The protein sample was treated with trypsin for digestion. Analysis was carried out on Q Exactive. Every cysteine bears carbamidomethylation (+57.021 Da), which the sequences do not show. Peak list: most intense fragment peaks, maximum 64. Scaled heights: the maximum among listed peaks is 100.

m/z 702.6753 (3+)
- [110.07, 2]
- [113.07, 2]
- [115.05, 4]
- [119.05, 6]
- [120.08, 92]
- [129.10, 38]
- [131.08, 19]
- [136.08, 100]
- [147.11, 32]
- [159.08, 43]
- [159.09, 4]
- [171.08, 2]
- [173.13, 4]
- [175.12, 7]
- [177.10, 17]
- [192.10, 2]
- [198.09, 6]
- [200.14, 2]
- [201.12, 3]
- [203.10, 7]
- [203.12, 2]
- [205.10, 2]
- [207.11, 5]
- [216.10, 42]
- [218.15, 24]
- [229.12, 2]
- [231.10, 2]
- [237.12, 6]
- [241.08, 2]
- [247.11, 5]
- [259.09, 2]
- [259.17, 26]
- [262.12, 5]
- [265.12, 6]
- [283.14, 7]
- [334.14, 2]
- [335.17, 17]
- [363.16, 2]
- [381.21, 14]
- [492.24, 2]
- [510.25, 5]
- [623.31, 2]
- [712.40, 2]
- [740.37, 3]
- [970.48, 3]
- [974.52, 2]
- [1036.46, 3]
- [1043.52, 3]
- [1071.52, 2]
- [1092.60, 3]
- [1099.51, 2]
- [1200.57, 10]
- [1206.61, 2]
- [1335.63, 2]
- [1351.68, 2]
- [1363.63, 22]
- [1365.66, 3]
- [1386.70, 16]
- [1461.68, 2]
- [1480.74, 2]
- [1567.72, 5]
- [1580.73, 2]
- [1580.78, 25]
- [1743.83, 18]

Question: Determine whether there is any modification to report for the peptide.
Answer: Modifications to report: none.

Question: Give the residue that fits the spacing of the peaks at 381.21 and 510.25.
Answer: gap=129.04; residue=glutamate (E); residue mass=129.04

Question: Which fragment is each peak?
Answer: y1 at 147.11 | y2 at 218.15 | y3 at 381.21 | y4 at 510.25 | y9 at 1092.60 | y12 2+ at 740.37 | y13 at 1580.78 | y14 at 1743.83 | b2 at 159.08 | b3 at 216.10 | b4 at 363.16 | y1-H2O at 129.10 | y2-H2O at 200.14 | y2-NH3 at 201.12 | y4-H2O at 492.24 | b3-H2O at 198.09 | a2 at 131.08 | a4 at 335.17 | int(GG) at 115.05 | int(GF-CO) at 177.10 | int(TE-CO) at 203.10 | int(GF) at 205.10 | int(VE) at 229.12 | int(TE) at 231.10 | int(YT-CO) at 237.12 | int(EE-H2O) at 241.08 | int(YT-H2O) at 247.11 | int(EE) at 259.09 | int(GGF) at 262.12 | int(YT) at 265.12 | imm F at 120.08 | imm Y at 136.08

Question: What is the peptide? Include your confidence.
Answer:
1. TGGFYTEEEIRDVVEYAK (0.99)

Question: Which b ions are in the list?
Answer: b2, b3 and b4.

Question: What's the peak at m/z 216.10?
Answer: Peak m/z 216.10 -> b3: the first 3 residues (TGG), charge 1+.

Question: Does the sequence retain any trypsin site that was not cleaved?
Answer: Yes; the enzyme missed 1, after R11.

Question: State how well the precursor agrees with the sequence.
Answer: Compared with the calculated m/z (702.6724), the error amounts to +4.2 ppm.